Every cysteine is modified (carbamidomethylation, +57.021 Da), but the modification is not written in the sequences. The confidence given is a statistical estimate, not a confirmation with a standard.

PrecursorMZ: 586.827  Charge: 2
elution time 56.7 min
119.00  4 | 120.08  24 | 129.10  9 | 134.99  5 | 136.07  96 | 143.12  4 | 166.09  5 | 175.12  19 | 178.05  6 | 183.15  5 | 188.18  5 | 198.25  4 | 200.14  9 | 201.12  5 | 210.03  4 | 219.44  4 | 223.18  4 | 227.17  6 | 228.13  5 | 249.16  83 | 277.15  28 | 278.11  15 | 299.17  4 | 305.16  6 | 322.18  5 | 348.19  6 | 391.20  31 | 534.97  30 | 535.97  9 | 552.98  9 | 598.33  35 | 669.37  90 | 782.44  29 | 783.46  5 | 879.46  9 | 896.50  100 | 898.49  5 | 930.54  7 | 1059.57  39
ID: IYNIAYLFR 0.99
Formula: C58H85N13O13
Calculated monoisotopic mass: 1171.6390 Da
Explained intensity: 82%
Backbone bonds with an ion: 7 of 8
Organism: Bacillus subtilis
Measured neutral mass: 1171.639 Da
Fragment annotation: 175.12 = y1, 322.18 = y2, 598.33 = y4, 669.37 = y5, 782.44 = y6, 896.50 = y7, 1059.57 = y8, 277.15 = b2, 391.20 = b3, 305.16 = y2-NH3, 879.46 = y7-NH3, 249.16 = a2, 200.14 = internal NI-CO, 228.13 = internal NI, 278.11 = internal YN, 299.17 = internal NIA, 348.19 = internal IAY, 120.08 = imm. F, 136.07 = imm. Y

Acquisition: Species of origin: Bacillus subtilis. The peptides come from proteins digested with trypsin. Data were collected on Q Exactive.